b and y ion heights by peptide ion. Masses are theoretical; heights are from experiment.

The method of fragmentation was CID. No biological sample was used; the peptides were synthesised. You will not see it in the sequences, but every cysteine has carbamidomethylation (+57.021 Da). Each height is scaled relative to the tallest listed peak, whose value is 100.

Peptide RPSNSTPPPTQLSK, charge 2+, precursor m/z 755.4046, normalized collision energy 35
234.145	6	y_2+
254.161	4	b_2+
347.229	10	y_3+
370.688	3	b_7++
419.214	3	b_8++
455.236	3	b_4+
467.741	3	b_9++
475.287	4	y_4+
518.265	4	b_10++
542.268	6	b_5+
576.335	3	y_5+
582.294	14	b_11++
638.836	16	b_12++
643.316	100	b_6+
673.388	17	y_6+
677.354	3	y_13++
682.352	10	b_13++
740.369	6	b_7+
770.441	13	y_7+
837.421	5	b_8+
867.493	66	y_8+
934.474	3	b_9+
968.541	4	y_9+
1035.522	17	b_10+
1055.573	3	y_10+
1163.580	29	b_11+
1256.648	6	y_12+
1276.664	30	b_12+
1353.701	5	y_13+
1363.696	13	b_13+

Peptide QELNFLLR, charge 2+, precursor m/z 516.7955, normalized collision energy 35
175.119	23	y_1+
258.108	11	b_2+
288.203	80	y_2+
331.703	1	y_5++
371.193	8	b_3+
388.245	20	y_6++
401.287	100	y_3+
452.766	2	y_7++
485.235	5	b_4+
548.355	66	y_4+
632.304	2	b_5+
662.398	45	y_5+
745.388	2	b_6+
775.482	33	y_6+
858.472	2	b_7+
904.525	2	y_7+

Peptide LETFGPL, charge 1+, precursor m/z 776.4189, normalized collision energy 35
229.155	22	y_2+
243.134	6	b_2+
286.176	26	y_3+
344.182	11	b_3+
433.245	41	y_4+
491.250	19	b_4+
534.292	100	y_5+
548.271	76	b_5+
645.324	10	b_6+
663.335	6	y_6+